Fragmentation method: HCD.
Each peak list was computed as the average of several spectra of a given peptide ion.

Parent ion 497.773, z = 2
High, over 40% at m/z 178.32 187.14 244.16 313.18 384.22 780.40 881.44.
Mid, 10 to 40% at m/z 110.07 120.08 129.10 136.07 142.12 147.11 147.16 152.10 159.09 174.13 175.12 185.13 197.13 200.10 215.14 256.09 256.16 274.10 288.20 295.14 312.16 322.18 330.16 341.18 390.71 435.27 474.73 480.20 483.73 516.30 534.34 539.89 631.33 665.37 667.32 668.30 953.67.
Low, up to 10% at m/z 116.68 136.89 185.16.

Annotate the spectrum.
120.08: Imm-F, 175.12: y1, 187.14: a2, 197.13: b2-H2O, 215.14: b2, 312.16: b3-H2O, 322.18: y2, 330.16: b3, 390.71: y6^2, 435.27: y3, 534.34: y4, 665.37: y5, 780.40: y6, 881.44: y7

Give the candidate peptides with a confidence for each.
* LTDMVIFR, probability 99%